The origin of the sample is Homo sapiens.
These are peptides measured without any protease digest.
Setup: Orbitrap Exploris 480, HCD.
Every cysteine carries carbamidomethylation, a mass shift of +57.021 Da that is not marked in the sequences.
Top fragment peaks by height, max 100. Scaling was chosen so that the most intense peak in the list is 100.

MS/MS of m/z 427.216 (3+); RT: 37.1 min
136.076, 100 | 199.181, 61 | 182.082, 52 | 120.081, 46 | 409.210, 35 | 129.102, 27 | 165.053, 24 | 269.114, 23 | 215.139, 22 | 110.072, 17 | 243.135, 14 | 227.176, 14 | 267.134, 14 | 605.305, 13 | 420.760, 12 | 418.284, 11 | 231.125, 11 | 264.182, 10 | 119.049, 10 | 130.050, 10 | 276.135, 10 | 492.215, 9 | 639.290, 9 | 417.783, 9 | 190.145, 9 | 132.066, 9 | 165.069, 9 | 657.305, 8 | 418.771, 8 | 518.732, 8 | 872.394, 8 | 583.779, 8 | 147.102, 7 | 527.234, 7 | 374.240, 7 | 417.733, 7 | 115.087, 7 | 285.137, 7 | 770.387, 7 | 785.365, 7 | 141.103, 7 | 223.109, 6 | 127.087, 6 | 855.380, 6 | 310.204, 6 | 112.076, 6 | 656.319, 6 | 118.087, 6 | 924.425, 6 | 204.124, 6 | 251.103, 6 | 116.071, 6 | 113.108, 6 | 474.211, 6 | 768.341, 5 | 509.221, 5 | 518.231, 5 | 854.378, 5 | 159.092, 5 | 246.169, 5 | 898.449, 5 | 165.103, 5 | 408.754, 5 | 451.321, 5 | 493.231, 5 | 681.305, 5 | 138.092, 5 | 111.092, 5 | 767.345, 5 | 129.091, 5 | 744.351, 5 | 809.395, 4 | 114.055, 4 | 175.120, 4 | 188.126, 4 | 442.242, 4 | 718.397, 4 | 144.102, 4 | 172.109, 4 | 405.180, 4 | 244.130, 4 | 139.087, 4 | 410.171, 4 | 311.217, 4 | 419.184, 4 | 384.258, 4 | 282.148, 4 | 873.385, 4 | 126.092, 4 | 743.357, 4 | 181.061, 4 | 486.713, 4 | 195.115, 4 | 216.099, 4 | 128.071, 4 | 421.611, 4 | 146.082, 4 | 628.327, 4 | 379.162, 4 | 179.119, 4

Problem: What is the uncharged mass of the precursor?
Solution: From (m/z − 1.00728) × 3 we get 1278.626 Da.

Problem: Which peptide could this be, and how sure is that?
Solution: LLEDKHFQSY
Certainty: firm

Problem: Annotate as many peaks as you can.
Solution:
110.07,immonium H
120.08,immonium F
136.08,immonium Y
182.08,y(1)
199.18,a(2)
227.18,b(2)
251.10,y(2)-H2O
269.11,y(2)
379.16,y(3)-H2O
442.24,b(7)^2
518.23,y(8)-H2O^2
527.23,y(8)^2
583.78,y(9)^2
681.31,y(5)
718.40,b(6)-H2O
809.40,y(6)
924.43,y(7)

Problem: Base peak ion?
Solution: m/z 136.076 is due to immonium Y, that is, the immonium ion of tyrosine.

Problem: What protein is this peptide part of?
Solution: tRNA (34-2'-O)-methyltransferase regulator WDR6 (WDR6, Q9NNW5), residues 384 to 393.